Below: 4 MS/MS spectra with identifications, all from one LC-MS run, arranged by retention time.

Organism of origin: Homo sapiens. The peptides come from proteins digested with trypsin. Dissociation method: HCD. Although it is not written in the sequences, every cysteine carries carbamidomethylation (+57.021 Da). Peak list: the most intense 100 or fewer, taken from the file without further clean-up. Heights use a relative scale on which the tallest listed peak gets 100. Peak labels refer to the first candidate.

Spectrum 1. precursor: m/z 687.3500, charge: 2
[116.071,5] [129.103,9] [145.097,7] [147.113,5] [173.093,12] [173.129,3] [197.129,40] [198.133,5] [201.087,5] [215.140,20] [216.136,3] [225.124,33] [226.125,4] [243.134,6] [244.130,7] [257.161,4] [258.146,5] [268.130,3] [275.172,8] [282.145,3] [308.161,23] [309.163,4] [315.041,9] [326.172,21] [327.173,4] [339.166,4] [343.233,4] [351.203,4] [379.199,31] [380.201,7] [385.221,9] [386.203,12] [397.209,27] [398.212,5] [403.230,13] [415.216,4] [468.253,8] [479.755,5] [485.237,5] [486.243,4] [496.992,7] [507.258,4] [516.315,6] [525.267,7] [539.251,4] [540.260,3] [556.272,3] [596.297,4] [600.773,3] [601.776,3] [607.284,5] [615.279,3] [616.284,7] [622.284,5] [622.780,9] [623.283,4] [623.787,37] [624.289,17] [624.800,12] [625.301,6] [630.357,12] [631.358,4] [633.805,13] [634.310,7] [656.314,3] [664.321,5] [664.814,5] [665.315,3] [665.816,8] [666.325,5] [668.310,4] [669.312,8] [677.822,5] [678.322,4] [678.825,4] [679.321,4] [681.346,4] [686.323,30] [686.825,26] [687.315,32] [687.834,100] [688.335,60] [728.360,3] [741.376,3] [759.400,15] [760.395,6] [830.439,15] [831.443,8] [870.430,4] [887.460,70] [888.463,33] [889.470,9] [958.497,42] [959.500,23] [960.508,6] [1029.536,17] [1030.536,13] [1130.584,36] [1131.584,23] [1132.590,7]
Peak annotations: y1+ +K = 147.113 | y2+ +Q = 275.172 | y3+ +Q = 403.230 | y4+ +I = 516.315 | y5+ +N = 630.357 | y6+ +E = 759.400 | y7+ +A = 830.439 | y8+ +G = 887.460 | y9+ +A = 958.497 | y9++ = 479.755 | y10+ +A = 1029.536 | y11+ +T = 1130.584 | b2+ +[+43.0058]-TV = 244.130 | y1-H2O+ = 129.103 | y2-H2O+ = 257.161 | y2-NH3+ = 258.146 | y3-H2O+ = 385.221 | y3-NH3+ = 386.203 | y8-NH3+ = 870.430 | a2+ = 216.136 | int ENIQ = 485.237 | y5+ M+1 = 631.358 | y7+ M+1 = 831.443 | y8+ M+1 = 888.463 | y8+ M+2 = 889.470 | y9+ M+1 = 959.500 | y9+ M+2 = 960.508 | y10+ M+1 = 1030.536 | y11+ M+1 = 1131.584 | y11+ M+2 = 1132.590
Putative peptide: [+43.0058]-TVTAAGAENIQQK
Confidence: 0.90
Formula: C56H96N18O22
Mass error: -6.7 ppm
Backbone bonds with an ion: 11 of 12
Protein's organism: Homo sapiens
Precursor neutral mass: 1372.685 Da

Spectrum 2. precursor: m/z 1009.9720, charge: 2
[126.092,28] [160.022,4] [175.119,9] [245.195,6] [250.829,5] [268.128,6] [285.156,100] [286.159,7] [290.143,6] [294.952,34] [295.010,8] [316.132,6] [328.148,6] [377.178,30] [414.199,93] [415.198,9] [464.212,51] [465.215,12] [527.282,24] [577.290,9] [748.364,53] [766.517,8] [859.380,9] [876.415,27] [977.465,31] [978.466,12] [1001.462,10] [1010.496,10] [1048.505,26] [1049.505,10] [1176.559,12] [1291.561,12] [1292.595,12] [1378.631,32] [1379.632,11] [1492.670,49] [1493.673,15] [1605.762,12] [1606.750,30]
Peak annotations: y1+ +R = 175.119 | y2+ +D = 290.143 | y3+ +S = 377.178 | y4+ +S = 464.212 | y5+ +I = 577.290 | y7+ +GN = 748.364 | y8+ +Q = 876.415 | y9+ +T = 977.465 | y10+ +A = 1048.505 | y11+ +Q = 1176.559 | y13+ +SD = 1378.631 | y14+ +N = 1492.670 | y15+ +I = 1605.762 | b2+ +[+42.0106]-NK = 285.156 | b3+ +E = 414.199 | b4+ +I = 527.282 | y8-NH3+ = 859.380 | b2-NH3+ = 268.128 | prec-NH3++ = 1001.462 | b2+ M+1 = 286.159 | b3+ M+1 = 415.198 | y4+ M+1 = 465.215 | y9+ M+1 = 978.466 | y10+ M+1 = 1049.505 | y13+ M+1 = 1379.632 | y14+ M+1 = 1493.673
Putative peptide: [+42.0106]-NKEINSDQATQGNISSDR
Confidence: 0.99
Formula: C79H131N27O35
Mass error: -0.3 ppm
Backbone bonds with an ion: 14 of 17
Protein's organism: Homo sapiens
Precursor neutral mass: 2017.929 Da

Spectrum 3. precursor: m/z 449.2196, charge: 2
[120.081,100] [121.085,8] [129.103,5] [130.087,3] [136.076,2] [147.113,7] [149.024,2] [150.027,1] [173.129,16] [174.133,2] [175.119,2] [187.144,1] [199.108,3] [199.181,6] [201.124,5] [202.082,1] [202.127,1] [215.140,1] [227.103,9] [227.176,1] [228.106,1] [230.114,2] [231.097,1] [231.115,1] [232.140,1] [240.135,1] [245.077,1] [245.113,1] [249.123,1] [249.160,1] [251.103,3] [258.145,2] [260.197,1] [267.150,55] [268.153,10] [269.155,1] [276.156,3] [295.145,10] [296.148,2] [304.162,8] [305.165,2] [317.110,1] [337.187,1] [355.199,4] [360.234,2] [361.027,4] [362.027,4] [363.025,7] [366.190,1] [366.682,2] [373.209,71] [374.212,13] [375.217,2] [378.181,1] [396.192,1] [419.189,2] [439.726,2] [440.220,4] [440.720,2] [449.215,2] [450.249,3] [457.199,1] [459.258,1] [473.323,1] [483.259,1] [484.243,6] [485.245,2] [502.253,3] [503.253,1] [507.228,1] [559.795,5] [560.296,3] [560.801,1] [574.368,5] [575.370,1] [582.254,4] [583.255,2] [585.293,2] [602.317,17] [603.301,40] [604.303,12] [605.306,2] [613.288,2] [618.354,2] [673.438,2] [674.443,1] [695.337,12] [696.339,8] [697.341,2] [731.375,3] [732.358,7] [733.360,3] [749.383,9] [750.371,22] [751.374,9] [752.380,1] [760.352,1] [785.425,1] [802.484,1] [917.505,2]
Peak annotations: y1+ +K = 147.113 | y2+ +E = 276.156 | y3+ +P = 373.209 | y4+ +Q[+0.9840] = 502.253 | y5+ +T = 603.301 | y6+ +F = 750.371 | b2+ +FF = 295.145 | b3+ +T = 396.192 | y1-H2O+ = 129.103 | y1-NH3+ = 130.087 | y2-H2O+ = 258.145 | y3-H2O+ = 355.199 | y4-H2O+ = 484.243 | y5-H2O+ = 585.293 | y6-H2O+ = 732.358 | y6-H2O++ = 366.682 | b3-H2O+ = 378.181 | b4-H2O+ = 507.228 | a2+ = 267.150 | prec-H2O++ = 440.220 | int Q[+0.9840]P-CO = 199.108 | int Q[+0.9840]P = 227.103 | int TQ[+0.9840] = 231.097 | int FT-H2O = 231.115 | int FT = 249.123 | imm. F = 120.081 | imm. F M+1 = 121.085 | int Q[+0.9840]P M+1 = 228.106 | a2+ M+1 = 268.153 | a2+ M+2 = 269.155 | b2+ M+1 = 296.148 | y3+ M+1 = 374.212 | y3+ M+2 = 375.217 | prec-H2O++ M+1 = 440.720 | y4-H2O+ M+1 = 485.245 | y4+ M+1 = 503.253 | y5+ M+1 = 604.303 | y5+ M+2 = 605.306 | y6-H2O+ M+1 = 733.360 | y6+ M+1 = 751.374 | y6+ M+2 = 752.380
Putative peptide: FFTQ[+0.9840]PEK
Confidence: 0.99
Formula: C43H60N8O13
Mass error: -3.7 ppm
Backbone bonds with an ion: 6 of 6
Protein's organism: Homo sapiens
Precursor neutral mass: 896.425 Da

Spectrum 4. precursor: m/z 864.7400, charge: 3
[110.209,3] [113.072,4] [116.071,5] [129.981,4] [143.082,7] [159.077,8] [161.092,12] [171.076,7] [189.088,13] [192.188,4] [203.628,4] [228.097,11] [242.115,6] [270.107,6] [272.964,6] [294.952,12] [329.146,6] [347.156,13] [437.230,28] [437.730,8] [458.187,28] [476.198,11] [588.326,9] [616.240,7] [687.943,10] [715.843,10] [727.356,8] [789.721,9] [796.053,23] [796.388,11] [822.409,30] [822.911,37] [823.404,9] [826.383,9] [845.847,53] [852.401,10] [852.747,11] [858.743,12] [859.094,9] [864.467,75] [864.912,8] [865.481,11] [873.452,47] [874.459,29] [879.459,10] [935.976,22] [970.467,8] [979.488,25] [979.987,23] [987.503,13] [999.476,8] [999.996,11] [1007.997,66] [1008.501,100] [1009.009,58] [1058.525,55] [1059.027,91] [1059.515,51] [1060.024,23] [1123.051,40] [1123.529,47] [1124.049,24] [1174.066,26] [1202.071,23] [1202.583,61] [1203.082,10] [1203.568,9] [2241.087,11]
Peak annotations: y15++ = 822.911 | y16++ +I = 879.459 | y19++ +GSN = 1008.501 | y20++ +T = 1059.027 | y21++ +E = 1123.529 | y22++ +T = 1174.066 | y23++ +G = 1202.583 | b2+ +ST = 189.088 | b4+ +GT = 347.156 | b5+ +E = 476.198 | y19-NH3++ = 999.996 | b2-H2O+ = 171.076 | b3-H2O+ = 228.097 | b4-H2O+ = 329.146 | b5-H2O+ = 458.187 | a2+ = 161.092 | prec-H2O+++ = 858.743 | int TG = 159.077 | y19++ M+1 = 1009.009 | y23++ M+1 = 1203.082
Putative peptide: STGTETGSNINVNSELNPSTGNRSR
Confidence: 0.90
Formula: C101H170N36O44
Mass error: -7.3 ppm
Backbone bonds with an ion: 7 of 24
Protein's organism: Homo sapiens
Precursor neutral mass: 2591.198 Da